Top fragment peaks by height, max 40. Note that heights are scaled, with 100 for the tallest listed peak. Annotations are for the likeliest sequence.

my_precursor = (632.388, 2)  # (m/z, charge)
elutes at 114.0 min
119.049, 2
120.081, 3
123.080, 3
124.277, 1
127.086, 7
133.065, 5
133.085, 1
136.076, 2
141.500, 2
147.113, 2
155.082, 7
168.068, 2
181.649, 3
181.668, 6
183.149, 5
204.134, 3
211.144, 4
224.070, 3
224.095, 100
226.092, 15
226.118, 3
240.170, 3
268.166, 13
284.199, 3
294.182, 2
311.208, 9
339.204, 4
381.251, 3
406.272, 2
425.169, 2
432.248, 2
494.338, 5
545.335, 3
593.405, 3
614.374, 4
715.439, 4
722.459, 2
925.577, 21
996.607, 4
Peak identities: 147.113 y(1) +K; 204.134 y(2) +G; 432.248 y(4) +VE; 545.335 y(5) +L; 715.439 y(7) +VA; 925.577 y(9) +PL; 996.607 y(10) +A; 155.082 b(2) +GP; 268.166 b(3) +L; 339.204 b(4) +A; 127.086 a(2); 240.170 a(3); 311.208 a(4); 284.199 int(LVA); 381.251 int(APLV); 494.338 int(PLVAL); 593.405 int(PLVALV)
Proposed peptide: GPLAPLVALVEGK (prob. 99%)
Mods: none
Chemical formula: C59H102N14O16
Calculated monoisotopic mass: 1262.7598 Da
Backbone bonds with an ion: 8 of 12
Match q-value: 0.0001

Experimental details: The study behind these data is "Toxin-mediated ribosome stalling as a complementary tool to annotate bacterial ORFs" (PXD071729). Species of origin: Mycobacterium tuberculosis H37Rv. Protein digestion was performed with trypsin. The mass spectrometer used for acquisition was Orbitrap Eclipse.